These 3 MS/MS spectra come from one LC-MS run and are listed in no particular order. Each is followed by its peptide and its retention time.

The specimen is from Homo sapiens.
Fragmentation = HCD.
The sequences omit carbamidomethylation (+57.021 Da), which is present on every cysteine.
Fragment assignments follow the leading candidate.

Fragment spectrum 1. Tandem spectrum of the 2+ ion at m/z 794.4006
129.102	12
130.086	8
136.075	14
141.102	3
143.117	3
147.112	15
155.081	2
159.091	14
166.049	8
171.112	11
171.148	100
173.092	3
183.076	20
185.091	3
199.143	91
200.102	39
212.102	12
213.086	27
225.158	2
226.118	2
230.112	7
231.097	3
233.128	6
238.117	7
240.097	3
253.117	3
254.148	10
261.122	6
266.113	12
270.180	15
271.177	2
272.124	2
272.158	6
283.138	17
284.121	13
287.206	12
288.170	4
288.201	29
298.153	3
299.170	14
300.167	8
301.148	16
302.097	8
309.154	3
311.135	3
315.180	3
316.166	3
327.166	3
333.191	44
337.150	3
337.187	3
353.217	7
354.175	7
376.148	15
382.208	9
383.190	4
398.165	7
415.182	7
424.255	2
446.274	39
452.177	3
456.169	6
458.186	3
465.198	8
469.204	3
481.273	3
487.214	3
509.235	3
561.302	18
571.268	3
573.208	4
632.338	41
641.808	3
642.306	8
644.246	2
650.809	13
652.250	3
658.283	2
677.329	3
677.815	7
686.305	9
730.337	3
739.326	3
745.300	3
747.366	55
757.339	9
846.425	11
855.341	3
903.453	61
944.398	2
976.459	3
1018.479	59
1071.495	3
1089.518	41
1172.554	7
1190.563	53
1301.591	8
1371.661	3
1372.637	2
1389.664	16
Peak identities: 147.112 y(1); 333.191 y(2); 446.274 y(3); 561.302 y(4); 632.338 y(5); 747.366 y(6); 846.425 y(7); 903.453 y(8); 1018.479 y(9); 1089.518 y(10); 1190.563 y(11); 1389.664 y(13); 199.143 b(2); 270.180 b(3); 129.102 y(1)-H2O; 130.086 y(1)-NH3; 315.180 y(2)-H2O; 316.166 y(2)-NH3; 730.337 y(6)-NH3; 1172.554 y(11)-H2O; 1301.591 y(12)-NH3; 650.809 y(12)-H2O^2+; 1372.637 y(13)-NH3; 481.273 b(5)-H2O; 171.148 a(2); 143.117 internal VA-CO; 155.081 internal TA-H2O; 171.112 internal VA; 173.092 internal TA; 200.102 internal AQ; 212.102 internal QT-H2O; 230.112 internal QT; 272.124 internal DGV; 283.138 internal AQT-H2O; 299.170 internal VAQ; 300.167 internal LW; 301.148 internal AQT; 302.097 internal DAD; 415.182 internal DADL; 159.091 immonium W
Candidate peptides:
* VVAQTADGVDADLWK (99%)
Recorded at 44.2 min

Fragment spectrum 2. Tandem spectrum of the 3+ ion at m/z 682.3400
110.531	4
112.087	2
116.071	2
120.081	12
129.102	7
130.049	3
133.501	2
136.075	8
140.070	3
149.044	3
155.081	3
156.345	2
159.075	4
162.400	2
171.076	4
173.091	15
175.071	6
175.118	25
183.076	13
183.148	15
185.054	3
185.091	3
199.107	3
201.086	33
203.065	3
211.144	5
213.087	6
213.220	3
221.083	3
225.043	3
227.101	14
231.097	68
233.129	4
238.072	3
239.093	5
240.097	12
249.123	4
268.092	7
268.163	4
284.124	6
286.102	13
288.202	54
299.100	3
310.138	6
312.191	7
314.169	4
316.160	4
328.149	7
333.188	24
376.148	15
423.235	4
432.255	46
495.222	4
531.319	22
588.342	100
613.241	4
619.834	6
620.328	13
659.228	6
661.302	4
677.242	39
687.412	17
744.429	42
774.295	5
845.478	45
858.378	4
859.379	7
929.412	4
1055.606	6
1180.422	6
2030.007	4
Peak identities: 175.118 y(1); 333.188 y(3); 432.255 y(4); 531.319 y(5); 588.342 y(6); 687.412 y(7); 744.429 y(8); 845.478 y(9); 423.235 y(9)^2+; 1055.606 y(11); 201.086 b(2); 314.169 b(3); 316.160 y(3)-NH3; 183.076 b(2)-H2O; 173.091 a(2); 159.075 internal TG; 183.148 internal LP-CO; 185.091 internal DP-CO; 199.107 internal PE-CO; 211.144 internal LP; 213.087 internal DP; 227.101 internal PE; 231.097 internal ET; 310.138 internal PET-H2O; 312.191 internal PIT; 328.149 internal PET; 677.242 internal PETSM[Oxidation]D; 112.087 immonium R-NH3
Candidate peptides:
* EALPETSM[Oxidation]DPITGVGVVASR (99%)
Recorded at 44.1 min

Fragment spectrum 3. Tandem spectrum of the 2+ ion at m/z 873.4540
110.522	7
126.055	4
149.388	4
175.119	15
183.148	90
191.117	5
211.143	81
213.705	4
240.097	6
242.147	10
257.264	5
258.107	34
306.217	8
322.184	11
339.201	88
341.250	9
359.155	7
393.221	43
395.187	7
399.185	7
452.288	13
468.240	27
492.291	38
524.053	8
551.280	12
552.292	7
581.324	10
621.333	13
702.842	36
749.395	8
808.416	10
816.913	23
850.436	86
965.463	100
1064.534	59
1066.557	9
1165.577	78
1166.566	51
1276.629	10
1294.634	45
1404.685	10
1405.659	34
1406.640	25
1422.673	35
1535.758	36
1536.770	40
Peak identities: 175.119 y(1); 322.184 y(2); 393.221 y(3); 492.291 y(4); 621.333 y(5); 749.395 y(6); 850.436 y(7); 965.463 y(8); 1064.534 y(9); 1165.577 y(10); 1294.634 y(11); 1422.673 y(12); 1535.758 y(13); 816.913 y(14)^2+; 211.143 b(2); 452.288 b(4); 581.324 b(5); 1276.629 y(11)-H2O; 1404.685 y(12)-H2O; 1405.659 y(12)-NH3; 702.842 y(12)-H2O^2+; 306.217 b(3)-H2O; 183.148 a(2); 240.097 internal QE-H2O; 242.147 internal IQ; 258.107 internal QE; 339.201 internal PIQ; 359.155 internal QET; 468.240 internal PIQE; 1536.770 y(13) iso1
Candidate peptides:
* IPIQETVDTQEVAFR (99%)
Recorded at 44.6 min